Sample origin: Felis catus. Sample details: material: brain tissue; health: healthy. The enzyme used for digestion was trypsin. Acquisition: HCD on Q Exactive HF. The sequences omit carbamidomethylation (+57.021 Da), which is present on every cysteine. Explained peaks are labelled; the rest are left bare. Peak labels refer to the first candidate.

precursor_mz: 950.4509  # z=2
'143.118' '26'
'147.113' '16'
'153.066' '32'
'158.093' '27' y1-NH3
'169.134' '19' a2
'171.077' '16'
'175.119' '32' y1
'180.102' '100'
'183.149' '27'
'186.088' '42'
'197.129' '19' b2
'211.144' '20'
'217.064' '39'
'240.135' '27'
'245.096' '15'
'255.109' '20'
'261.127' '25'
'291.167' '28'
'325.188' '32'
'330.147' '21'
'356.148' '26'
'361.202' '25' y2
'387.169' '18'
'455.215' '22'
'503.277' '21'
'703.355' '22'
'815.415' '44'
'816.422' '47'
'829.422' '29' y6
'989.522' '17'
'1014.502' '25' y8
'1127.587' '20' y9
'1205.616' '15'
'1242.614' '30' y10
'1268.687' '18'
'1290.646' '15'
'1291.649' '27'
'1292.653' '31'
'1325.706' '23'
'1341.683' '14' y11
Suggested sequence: VPM(+15.99)NTVDLGQPIEEWR 0.90
Mods: oxidation on M3
Elemental formula: C83H130N22O27S
Precursor mass error: -17.0 ppm
Explained intensity: 22%
Bond coverage: 8 of 15
Source protein: Synaptotagmin (SYT2, A0ABI7Z839)
Position in protein: 320-335
Organism: Felis catus
Precursor neutral mass: 1898.887 Da